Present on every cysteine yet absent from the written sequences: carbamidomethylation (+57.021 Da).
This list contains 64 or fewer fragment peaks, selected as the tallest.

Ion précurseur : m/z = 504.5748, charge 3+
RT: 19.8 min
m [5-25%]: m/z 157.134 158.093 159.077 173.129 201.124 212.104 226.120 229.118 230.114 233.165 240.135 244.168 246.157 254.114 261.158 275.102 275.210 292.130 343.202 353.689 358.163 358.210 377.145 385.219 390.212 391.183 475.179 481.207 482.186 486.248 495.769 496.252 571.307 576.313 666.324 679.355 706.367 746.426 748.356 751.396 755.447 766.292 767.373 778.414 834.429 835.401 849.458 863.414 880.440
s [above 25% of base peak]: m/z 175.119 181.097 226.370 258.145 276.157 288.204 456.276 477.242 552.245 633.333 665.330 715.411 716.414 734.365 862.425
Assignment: YQSSQGDIGVSQSR (prob. 99%)
Chemical formula: C61H98N20O25
Matched intensity: 17%
Backbone bonds with an ion: 7 of 13
Protein match: Protein TANC2 (TANC2, Q9HCD6)
Location: 1644-1657
Protein's organism: Homo sapiens
Order not shown by the fragments: Y1-Q2, S3-D7, Q12-S13
Peak assignments:
158.093: y1-17
175.119: y1
275.102: b2-17
292.130: b2
390.212: y3
477.242: y4
576.313: y5
633.333: y6
746.426: y7
766.292: b7

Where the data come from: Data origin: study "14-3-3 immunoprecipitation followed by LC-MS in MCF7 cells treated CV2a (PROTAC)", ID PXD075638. The origin of the sample is Homo sapiens. Pan-14-3-3 antibody immunoprecipitation from 1 mg lysate on protein A/G magnetic beads, on-bead trypsin digestion, C18 desalting; nanoLC C18 50 cm, 68 min gradient, Orbitrap Exploris 480, DDA HCD positive mode. Sample details: strain: MCF7; material: cells; extract: pan-14-3-3 immunoprecipitation. The protease here was trypsin. Instrument = Orbitrap Exploris 480; fragmentation = HCD.